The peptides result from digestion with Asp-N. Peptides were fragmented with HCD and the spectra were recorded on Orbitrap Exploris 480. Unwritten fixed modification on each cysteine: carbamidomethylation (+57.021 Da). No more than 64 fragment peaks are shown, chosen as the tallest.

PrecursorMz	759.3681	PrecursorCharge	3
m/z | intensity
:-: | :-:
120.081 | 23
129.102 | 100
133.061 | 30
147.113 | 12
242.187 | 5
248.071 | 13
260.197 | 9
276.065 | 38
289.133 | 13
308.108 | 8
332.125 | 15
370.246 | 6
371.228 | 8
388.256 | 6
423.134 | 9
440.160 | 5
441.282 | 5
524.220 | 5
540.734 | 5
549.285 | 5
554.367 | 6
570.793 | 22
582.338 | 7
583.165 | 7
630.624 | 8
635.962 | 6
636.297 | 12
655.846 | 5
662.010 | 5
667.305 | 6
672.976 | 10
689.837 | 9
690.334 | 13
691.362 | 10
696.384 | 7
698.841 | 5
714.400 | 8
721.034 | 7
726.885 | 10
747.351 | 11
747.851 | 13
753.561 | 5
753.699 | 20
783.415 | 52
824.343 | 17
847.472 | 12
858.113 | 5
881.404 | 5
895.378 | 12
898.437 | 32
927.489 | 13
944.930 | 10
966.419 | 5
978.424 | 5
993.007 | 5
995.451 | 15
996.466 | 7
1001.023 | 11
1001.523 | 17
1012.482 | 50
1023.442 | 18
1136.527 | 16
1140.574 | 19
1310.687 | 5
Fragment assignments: [(129.102, "y1-H2O+"), (783.415, "y7+"), (1012.482, "y9+"), (276.065, "b2+"), (898.437, "y8+"), (120.081, "imm F"), (570.793, "y10++"), (753.699, "prec-NH3+++"), (1140.574, "y10+"), (1023.442, "b9+"), (824.343, "b6+"), (1001.523, "y18++ isotope"), (1136.527, "b10+"), (995.451, "y9-NH3+"), (927.489, "y17++"), (747.851, "b13++ isotope"), (248.071, "a2+"), (690.334, "b12++ isotope"), (289.133, "internal CK"), (847.472, "y16++"), (147.113, "y1+"), (895.378, "b7+"), (747.351, "b13++"), (1001.023, "y18++"), (691.362, "y13++"), (726.885, "y14++"), (944.930, "b17++"), (260.197, "y2+"), (423.134, "b3+"), (689.837, "b12++"), (308.108, "internal CF"), (371.228, "y3-NH3+"), (696.384, "y6+"), (583.165, "b4+"), (582.338, "y5+"), (388.256, "y3+"), (370.246, "y3-H2O+"), (655.846, "y12++"), (549.285, "internal FCKI"), (966.419, "b8+"), (1310.687, "y12+"), (242.187, "y2-H2O+"), (881.404, "y8-NH3+")]
Candidate: DCFCKIAAGIKNN[+0.9840]SNGHQLK
Chance of being right: 95%
Modifications: deamidation on N13
Monoisotopic mass: 2275.0838 Da
Explained intensity: 81%
Bond coverage: 16 of 19
Observed mass: 2275.082 Da